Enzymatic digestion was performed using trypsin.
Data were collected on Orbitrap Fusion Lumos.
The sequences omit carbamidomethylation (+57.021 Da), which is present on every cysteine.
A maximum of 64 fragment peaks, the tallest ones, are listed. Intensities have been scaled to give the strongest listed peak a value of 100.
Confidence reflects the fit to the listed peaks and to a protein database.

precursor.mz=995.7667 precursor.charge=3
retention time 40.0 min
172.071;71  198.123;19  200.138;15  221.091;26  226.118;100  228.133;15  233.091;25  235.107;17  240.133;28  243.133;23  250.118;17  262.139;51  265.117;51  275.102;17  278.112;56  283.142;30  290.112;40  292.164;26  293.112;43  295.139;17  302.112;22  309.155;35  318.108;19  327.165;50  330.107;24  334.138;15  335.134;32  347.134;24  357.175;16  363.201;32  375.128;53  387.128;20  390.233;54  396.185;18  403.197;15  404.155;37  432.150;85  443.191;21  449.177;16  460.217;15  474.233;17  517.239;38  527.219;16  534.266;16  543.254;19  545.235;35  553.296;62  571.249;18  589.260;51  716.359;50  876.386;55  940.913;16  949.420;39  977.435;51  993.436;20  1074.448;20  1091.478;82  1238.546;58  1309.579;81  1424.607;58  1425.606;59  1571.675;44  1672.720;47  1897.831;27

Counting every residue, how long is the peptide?
25 residues in total.

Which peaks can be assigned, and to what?
| m/z | ion |
|---|---|
| 226.118 | internal PQ |
| 432.150 | b5-NH3 |
| 1091.478 | y8 |
| 1309.579 | y10 |
| 172.071 | b2 |
| 553.296 | y4 |
| 1425.606 | y11+i |
| 1424.607 | y11 |
| 1238.546 | y9 |
| 278.112 | internal NY |
| 876.386 | y6 |
| 390.233 | y3 |
| 375.128 | b4-NH3 |
| 262.139 | y2 |
| 589.260 | internal PQTFD |
| 265.117 | internal EY-CO |
| 977.435 | y7 |
| 327.165 | internal PQT |
| 716.359 | y5 |
| 1672.720 | y13 |
| 1571.675 | y12 |
| 293.112 | internal EY |
| 949.420 | y15^2 |
| 545.235 | b6-NH3 |
| 309.155 | internal PQT-H2O |
| 335.134 | b3 |
| 1897.831 | y15 |
| 221.091 | internal YG |
| 292.164 | internal YK |
| 243.133 | internal IE |
| 1074.448 | y8-NH3 |
| 198.123 | internal PQ-CO |
| 318.108 | b3-NH3 |
| 235.107 | internal FS |
| 250.118 | internal NY-CO |
| 275.102 | internal EY-H2O |
| 474.233 | internal PQTF |
| 357.175 | internal GGIE |
| 449.177 | b5 |
| 940.913 | y15-NH3^2 |
| 228.133 | internal GGI |
| 460.217 | internal FSPQ |
| 334.138 | internal FDA |

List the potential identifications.
1) GNYGGIEYFSPQTFDAFNTCYYKDK [near certain]

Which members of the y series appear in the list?
y2, y3, y4, y5, y6, y7, y8, y9, y10, y11, y12, y13 and y15.

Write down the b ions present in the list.
b2, b3 and b5.